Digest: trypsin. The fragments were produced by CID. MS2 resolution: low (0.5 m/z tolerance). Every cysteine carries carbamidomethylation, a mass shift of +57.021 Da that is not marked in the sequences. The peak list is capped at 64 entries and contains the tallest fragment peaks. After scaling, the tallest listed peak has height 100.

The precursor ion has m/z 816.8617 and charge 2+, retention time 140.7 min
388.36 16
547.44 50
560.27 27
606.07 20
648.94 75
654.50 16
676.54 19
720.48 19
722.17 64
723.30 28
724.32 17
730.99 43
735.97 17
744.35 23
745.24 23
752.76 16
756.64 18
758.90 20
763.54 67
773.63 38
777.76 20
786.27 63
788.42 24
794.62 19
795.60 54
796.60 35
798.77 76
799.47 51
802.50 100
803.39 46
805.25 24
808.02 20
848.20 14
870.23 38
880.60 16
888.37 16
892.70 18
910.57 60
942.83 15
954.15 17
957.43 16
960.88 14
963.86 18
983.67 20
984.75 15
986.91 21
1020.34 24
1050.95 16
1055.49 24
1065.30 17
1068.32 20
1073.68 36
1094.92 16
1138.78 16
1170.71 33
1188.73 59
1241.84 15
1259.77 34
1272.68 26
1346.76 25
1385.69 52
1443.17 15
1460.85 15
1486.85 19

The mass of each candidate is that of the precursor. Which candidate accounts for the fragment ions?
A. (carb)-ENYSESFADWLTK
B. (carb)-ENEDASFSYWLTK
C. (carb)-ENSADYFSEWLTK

C. The b and y ions that match come to 8 for A, 7 for B and 17 for C.

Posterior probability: 90%
Fragment matches:
  547.44 y4
  560.27 b5
  676.54 y5
  730.99 y12^2+
  763.54 y6
  808.02 prec-H2O^2+
  910.57 y7
  957.43 b8
  1073.68 y8
  1188.73 y9
  1259.77 y10
  1272.68 b10
  1346.76 y11
  1385.69 b11
  1460.85 y12
  1486.85 b12